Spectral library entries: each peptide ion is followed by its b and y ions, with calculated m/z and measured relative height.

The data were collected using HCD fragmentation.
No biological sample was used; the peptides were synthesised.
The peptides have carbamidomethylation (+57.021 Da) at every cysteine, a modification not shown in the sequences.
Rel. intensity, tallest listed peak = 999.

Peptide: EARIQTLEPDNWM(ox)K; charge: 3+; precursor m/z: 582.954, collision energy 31
#1 147.113 90 "y1"
#2 294.148 90 "y2"
#3 299.669 30 "b5 2+"
#4 350.193 80 "b6 2+"
#5 357.188 50 "b3"
#6 403.679 619 "y6 2+"
#7 480.228 80 "y3"
#8 594.270 170 "y4"
#9 598.331 210 "b5"
#10 699.378 609 "b6"
#11 709.297 120 "y5"
#12 806.350 999 "y6"
#13 812.462 360 "b7"
#14 935.393 210 "y7"
#15 941.505 410 "b8"
#16 1048.477 20 "y8"

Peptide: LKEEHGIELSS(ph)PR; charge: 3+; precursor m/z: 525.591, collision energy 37
#1 175.119 709 "y1"
#2 242.186 190 "b2"
#3 272.172 689 "y2"
#4 347.680 350 "b6 2+"
#5 371.229 170 "b3"
#6 468.743 140 "b8 2+"
#7 538.250 250 "y9 2+"
#8 637.330 130 "b5"
#9 694.352 999 "b6"
#10 936.479 210 "b8"

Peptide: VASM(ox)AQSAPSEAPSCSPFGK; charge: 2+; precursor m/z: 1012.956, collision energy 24
#1 405.180 30 "b4"
#2 448.255 110 "y4"
#3 476.217 50 "b5"
#4 535.287 60 "y5"
#5 604.276 150 "b6"
#6 691.308 70 "b7"
#7 762.345 340 "b8"
#8 879.403 310 "y8"
#9 927.904 150 "y18 2+"
#10 950.440 140 "y9"
#11 963.422 50 "y19 2+"
#12 1146.510 120 "b12"
#13 1166.515 30 "y11"
#14 1263.567 999 "y12"
#15 1334.604 200 "y13"
#16 1421.637 240 "y14"
#17 1549.695 100 "y15"
#18 1577.657 50 "b16"
#19 1620.732 50 "y16"

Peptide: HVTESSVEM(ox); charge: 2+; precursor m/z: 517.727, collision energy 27
#1 166.053 999 "y1"
#2 237.135 50 "b2"
#3 295.096 330 "y2"
#4 435.204 30 "b8 2+"
#5 467.225 50 "b4"
#6 554.257 80 "b5"
#7 641.289 170 "b6"
#8 740.357 519 "b7"
#9 869.400 649 "b8"

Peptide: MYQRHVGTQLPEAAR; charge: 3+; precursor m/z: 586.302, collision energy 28
#1 175.119 30 "y1"
#2 272.148 210 "y5 2+"
#3 295.111 30 "b2"
#4 317.193 60 "y3"
#5 328.690 20 "y6 2+"
#6 358.668 80 "b5 2+"
#7 408.203 110 "b6 2+"
#8 436.713 80 "b7 2+"
#9 446.236 40 "y4"
#10 487.237 90 "b8 2+"
#11 521.288 20 "y10 2+"
#12 543.289 999 "y5"
#13 551.267 509 "b9 2+"
#14 579.271 30 "b4"
#15 589.817 20 "y11 2+"
#16 607.809 360 "b10 2+"
#17 656.373 160 "y6"
#18 667.868 50 "y12 2+"
#19 716.330 160 "b5"
#20 720.856 20 "b12 2+"
#21 731.897 170 "y13 2+"
#22 756.375 20 "b13 2+"
#23 784.431 70 "y7"
#24 813.429 100 "y14 2+"
#25 815.398 40 "b6"
#26 872.420 10 "b7"
#27 885.479 30 "y8"
#28 942.500 130 "y9"
#29 973.467 20 "b8"
#30 1041.569 10 "y10"
#31 1101.526 20 "b9"
#32 1214.610 30 "b10"